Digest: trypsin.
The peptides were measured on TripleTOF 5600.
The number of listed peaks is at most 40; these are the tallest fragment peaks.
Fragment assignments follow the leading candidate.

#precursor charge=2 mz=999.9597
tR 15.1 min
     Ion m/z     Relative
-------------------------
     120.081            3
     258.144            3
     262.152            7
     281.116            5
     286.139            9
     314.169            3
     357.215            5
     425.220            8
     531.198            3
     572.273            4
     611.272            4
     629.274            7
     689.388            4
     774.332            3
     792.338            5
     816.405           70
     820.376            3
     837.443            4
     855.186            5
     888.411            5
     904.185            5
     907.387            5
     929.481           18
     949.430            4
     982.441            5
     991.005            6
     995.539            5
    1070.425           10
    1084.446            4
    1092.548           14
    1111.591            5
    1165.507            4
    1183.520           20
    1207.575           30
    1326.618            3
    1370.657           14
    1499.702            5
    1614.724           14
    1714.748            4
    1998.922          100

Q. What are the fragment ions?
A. {"120.08": "imm F", "258.14": "a3", "262.15": "y2", "286.14": "b3", "314.17": "internal-VVD", "425.22": "y3", "572.27": "y4", "611.27": "b6-18", "629.27": "b6", "774.33": "b7-18", "792.34": "b7", "816.41": "y6", "929.48": "y7", "1070.43": "b9", "1092.55": "y8", "1165.51": "b10-18", "1183.52": "b10", "1207.58": "y9", "1370.66": "y10", "1499.70": "y11", "1614.72": "y12", "1998.92": "p"}

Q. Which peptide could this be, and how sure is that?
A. GEVVDEYDYLPFFYSR
Confidence: 99%
Next best: -

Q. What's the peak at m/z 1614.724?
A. m/z 1614.724 is assigned as y12, that is, the last 12 residues (DEYDYLPFFYSR), charge 1+.

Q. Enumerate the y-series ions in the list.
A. y2, y3, y4, y6, y7, y8, y9, y10, y11 and y12.